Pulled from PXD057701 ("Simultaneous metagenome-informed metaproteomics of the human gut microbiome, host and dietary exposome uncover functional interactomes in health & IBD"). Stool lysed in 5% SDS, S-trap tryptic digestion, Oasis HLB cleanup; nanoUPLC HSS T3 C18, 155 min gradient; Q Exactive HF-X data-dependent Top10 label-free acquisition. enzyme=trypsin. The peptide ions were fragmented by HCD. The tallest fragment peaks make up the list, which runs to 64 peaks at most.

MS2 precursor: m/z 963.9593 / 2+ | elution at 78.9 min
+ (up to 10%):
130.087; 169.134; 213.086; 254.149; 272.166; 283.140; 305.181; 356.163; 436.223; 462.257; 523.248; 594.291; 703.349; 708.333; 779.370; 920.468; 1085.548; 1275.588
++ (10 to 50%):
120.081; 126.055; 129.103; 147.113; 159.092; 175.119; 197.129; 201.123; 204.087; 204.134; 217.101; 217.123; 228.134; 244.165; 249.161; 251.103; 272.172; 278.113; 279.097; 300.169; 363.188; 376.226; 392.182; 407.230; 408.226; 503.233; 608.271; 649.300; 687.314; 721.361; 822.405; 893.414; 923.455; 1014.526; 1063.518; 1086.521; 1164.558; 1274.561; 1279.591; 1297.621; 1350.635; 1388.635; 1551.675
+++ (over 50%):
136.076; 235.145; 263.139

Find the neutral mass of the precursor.
The m/z less the proton mass (1.00728), all multiplied by 2, is 1925.904 Da.

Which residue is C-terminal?
K = lysine.

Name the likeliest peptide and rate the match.
VYIYNGMYTTLGDMTGK
Conf.: 0.99
Runners-up: none found

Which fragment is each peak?
129.103 y1-H2O | 130.087 y1-NH3 | 136.076 imm Y | 147.113 y1 | 204.134 y2 | 235.145 a2 | 263.139 b2 | 278.113 internal-YN | 305.181 y3 | 376.226 b3 | 436.223 y4 | 608.271 y6 | 703.349 y7-H2O | 721.361 y7 | 822.405 y8 | 923.455 y9 | 1086.521 y10 | 1274.561 y12 | 1388.635 y13 | 1551.675 y14

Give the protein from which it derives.
Phosphatidylinositol-glycan-specific phospholipase D (Gpld1, O70362, Mus musculus), residues 755 to 771.